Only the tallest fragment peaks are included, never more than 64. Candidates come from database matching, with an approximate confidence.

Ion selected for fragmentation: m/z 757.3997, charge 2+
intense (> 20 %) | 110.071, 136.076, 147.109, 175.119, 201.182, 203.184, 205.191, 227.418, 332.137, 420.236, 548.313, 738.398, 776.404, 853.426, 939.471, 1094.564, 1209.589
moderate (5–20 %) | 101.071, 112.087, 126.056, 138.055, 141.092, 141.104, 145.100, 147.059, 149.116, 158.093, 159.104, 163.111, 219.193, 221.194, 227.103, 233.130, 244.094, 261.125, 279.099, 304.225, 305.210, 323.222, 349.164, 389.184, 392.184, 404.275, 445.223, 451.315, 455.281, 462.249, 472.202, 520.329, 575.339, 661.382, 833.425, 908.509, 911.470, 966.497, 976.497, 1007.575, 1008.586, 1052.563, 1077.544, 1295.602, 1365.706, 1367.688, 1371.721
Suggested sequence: [iTRAQ8plex]-DQIDYIIC[Propionamide]R (probable, 90%)
Modified residues: an iTRAQ 8-plex tag on the N-terminus and propionamide on C8 | Calculated mass: 1512.7913 Da | Precursor mass error: -4.3 ppm | Bonds covered: 8 of 8 | Precursor neutral mass: 1512.785 Da | Order not shown by the fragments: none
Assignments:
- imm Q, 101.071
- imm R-NH3, 112.087
- imm Y, 136.076
- y1-NH3, 158.093
- y1, 175.119
- internal DY, 279.099
- whole tag, 305.210
- y2-NH3, 332.137
- y2, 349.164
- internal IDY, 392.184
- b1, 420.236
- y3-NH3, 445.223
- y3, 462.249
- y4, 575.339
- b3, 661.382
- y5, 738.398
- b4, 776.404
- y6, 853.426
- b5, 939.471
- y7, 966.497
- b6, 1052.563
- y8-NH3, 1077.544
- y8, 1094.564

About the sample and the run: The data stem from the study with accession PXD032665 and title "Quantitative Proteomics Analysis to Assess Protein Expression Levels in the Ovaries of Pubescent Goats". The sample was obtained from Capra hircus. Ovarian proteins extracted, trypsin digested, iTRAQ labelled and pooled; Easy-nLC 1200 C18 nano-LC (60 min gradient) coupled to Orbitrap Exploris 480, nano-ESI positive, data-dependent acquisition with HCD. The sample: strain: Anhui white goat; material: ovary; itraq mix: prepubertal and pubertal ovaries. Proteolytic enzyme: trypsin.